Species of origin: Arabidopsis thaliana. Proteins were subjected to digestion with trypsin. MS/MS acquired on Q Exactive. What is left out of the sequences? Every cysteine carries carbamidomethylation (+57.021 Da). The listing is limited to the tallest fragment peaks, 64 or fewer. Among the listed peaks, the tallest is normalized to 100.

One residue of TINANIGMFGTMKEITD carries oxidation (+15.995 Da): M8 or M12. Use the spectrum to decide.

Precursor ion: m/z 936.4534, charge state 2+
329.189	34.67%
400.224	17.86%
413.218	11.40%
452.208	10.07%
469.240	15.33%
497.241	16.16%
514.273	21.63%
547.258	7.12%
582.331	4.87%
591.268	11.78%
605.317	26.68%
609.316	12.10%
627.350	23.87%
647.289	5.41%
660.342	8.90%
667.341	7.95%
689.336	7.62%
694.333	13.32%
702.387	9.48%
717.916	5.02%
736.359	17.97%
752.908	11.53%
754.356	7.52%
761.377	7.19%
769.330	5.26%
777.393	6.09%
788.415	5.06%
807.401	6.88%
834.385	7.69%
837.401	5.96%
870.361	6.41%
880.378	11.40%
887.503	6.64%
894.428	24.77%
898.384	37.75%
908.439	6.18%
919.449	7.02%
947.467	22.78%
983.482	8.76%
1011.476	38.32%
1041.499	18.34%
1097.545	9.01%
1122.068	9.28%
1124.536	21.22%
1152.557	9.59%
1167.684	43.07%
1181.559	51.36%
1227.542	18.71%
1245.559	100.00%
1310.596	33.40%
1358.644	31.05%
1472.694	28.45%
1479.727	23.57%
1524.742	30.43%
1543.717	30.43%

Site assignment: M8 (TINANIGM[+15.9949]FGTMKEITD). A fit to y6 at 736.359, y8 at 894.428 and y9 at 1041.499 is obtained with M8 and not with M12.

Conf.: very high, 99%
Ions assigned:
m/z 400.224: b4
m/z 413.218: int(INAN)
m/z 497.241: b5-NH3
m/z 605.317: y5
m/z 627.350: b6
m/z 667.341: b7-NH3
m/z 689.336: b13-H2O(2+)
m/z 736.359: y6
m/z 754.356: b14-NH3(2+)
m/z 837.401: y7
m/z 894.428: y8
m/z 1041.499: y9
m/z 1124.536: y10-CH4SO
m/z 1181.559: y11-CH4SO
m/z 1227.542: y11-H2O
m/z 1245.559: y11
m/z 1358.644: y12
m/z 1472.694: y13
m/z 1479.727: y14-CH4SO
m/z 1524.742: b14
m/z 1543.717: y14